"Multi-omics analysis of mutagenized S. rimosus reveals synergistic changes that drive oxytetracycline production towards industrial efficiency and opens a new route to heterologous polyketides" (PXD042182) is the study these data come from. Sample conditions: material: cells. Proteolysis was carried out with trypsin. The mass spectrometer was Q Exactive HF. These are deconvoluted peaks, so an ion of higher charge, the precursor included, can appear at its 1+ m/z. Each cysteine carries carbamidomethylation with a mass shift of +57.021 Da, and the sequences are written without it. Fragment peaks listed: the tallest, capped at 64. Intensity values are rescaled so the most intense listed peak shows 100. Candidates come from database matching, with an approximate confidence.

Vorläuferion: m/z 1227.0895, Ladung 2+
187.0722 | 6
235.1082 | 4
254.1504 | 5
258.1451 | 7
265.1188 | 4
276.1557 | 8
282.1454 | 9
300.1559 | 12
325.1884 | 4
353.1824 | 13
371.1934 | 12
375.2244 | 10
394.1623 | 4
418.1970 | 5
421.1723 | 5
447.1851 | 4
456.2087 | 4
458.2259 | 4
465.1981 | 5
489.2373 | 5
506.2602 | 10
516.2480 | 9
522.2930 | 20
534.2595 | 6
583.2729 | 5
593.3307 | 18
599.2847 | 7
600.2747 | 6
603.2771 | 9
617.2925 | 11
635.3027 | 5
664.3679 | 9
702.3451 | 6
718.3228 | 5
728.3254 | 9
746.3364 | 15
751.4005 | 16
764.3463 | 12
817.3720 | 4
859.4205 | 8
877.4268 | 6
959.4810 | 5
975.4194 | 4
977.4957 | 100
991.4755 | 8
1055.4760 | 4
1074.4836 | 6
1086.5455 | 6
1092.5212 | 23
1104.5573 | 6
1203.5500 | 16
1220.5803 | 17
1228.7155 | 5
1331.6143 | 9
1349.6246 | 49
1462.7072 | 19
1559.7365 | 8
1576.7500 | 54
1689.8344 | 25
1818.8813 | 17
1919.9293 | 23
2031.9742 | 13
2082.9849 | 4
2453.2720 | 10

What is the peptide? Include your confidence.
EGIAYTEINIEQDPESAAFVEK (almost certain, 99%)

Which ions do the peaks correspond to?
{"187.07": "b2", "235.11": "int(AY)", "258.15": "y2-H2O", "265.12": "int(YT)", "276.16": "y2", "282.15": "b3-H2O", "300.16": "b3", "353.18": "b4-H2O", "371.19": "b4", "375.22": "y3", "394.16": "int(YTE)", "456.21": "int(PESAA)", "458.23": "int(TEIN)", "465.20": "int(AYTE)", "506.26": "a5", "516.25": "b5-H2O", "522.29": "y4", "534.26": "b5", "593.33": "y5", "603.28": "int(PESAAF)", "617.29": "b6-H2O", "635.30": "b6", "664.37": "y6", "746.34": "b7-H2O", "751.40": "y7", "764.35": "b7", "859.42": "b8-H2O", "877.43": "b8", "959.48": "y9-H2O", "977.50": "y9", "991.48": "b9", "1086.55": "b10-H2O", "1092.52": "y10", "1104.56": "b10", "1203.55": "y11-NH3", "1220.58": "y11", "1331.61": "y12-H2O", "1349.62": "y12", "1462.71": "y13", "1559.74": "y14-NH3", "1576.75": "y14", "1689.83": "y15", "1818.88": "y16", "1919.93": "y17", "2082.98": "y18"}

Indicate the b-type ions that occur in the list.
b2, b3, b4, b5, b6, b7, b8, b9 and b10.

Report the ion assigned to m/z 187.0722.
The signal at m/z 187.0722 corresponds to b2, namely the first 2 residues (EG), charge 1+.

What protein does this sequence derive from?
Glutaredoxin (SRIMR7_13580, A0ABY3Z0S8), residues 26 to 47.